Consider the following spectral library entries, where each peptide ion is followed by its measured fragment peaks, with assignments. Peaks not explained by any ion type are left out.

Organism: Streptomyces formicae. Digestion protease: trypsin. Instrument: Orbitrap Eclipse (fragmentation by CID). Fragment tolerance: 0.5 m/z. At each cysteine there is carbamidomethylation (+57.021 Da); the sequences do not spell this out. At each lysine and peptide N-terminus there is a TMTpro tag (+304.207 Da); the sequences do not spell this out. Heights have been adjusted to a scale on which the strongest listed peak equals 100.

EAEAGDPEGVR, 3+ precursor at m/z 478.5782
1. 279.1 : 80 "y5(2+)"
2. 317.7 : 11 "b3(2+)"
3. 331.2 : 8 "y3"
4. 336.6 : 11 "y6(2+)"
5. 353.2 : 77 "b4(2+)"
6. 365.1 : 12 "y7(2+)"
7. 381.7 : 47 "b5(2+)"
8. 400.7 : 27 "y8(2+)"
9. 434.3 : 11 "b1"
10. 439.3 : 60 "b6(2+)"
11. 456.3 : 9 "y9-H2O(2+)"
12. 460.3 : 51 "y4"
13. 472.6 : 9 "p-H2O(3+)"
14. 505.3 : 15 "b2"
15. 557.3 : 100 "y5"
16. 558.3 : 22 "y5 iso1"
17. 630.3 : 8 "b10(2+)"
18. 634.3 : 63 "b3"
19. 635.3 : 11 "b3 iso1"
20. 672.4 : 23 "y6"
21. 705.4 : 9 "b4"
22. 729.4 : 42 "y7"
23. 730.4 : 15 "y7 iso1"
24. 800.3 : 7 "y8"
25. 877.4 : 35 "b6"
How sure: secure

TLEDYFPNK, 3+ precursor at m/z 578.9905
1. 331.7 : 100 "y3(2+)"
2. 405.3 : 16 "y4(2+)"
3. 451.3 : 40 "y1"
4. 452.2 : 12 "y1 iso1"
5. 463.7 : 15 "b5(2+)"
6. 537.3 : 31 "b6(2+)"
7. 544.3 : 8 "y6(2+)"
8. 565.4 : 13 "y2"
9. 643.3 : 15 "b8(2+)"
10. 662.4 : 52 "y3"
11. 663.4 : 25 "y3 iso1"
12. 926.4 : 23 "b5"
13. 1073.5 : 34 "b6"
How sure: secure

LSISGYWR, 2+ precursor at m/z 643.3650
1. 344.1 : 30 "y2-NH3"
2. 390.3 : 16 "a1"
3. 418.2 : 49 "b1"
4. 505.3 : 19 "b2"
5. 618.3 : 18 "b3"
6. 634.3 : 62 "p-H2O(2+)"
7. 668.3 : 19 "y5"
8. 705.4 : 11 "b4"
9. 762.4 : 32 "b5"
10. 781.4 : 11 "y6"
11. 868.4 : 100 "y7"
12. 869.5 : 19 "y7 iso1"
13. 897.6 : 9 "a6"
14. 925.6 : 99 "b6"
15. 1083.6 : 9 "a7"
16. 1111.6 : 54 "b7"
How sure: secure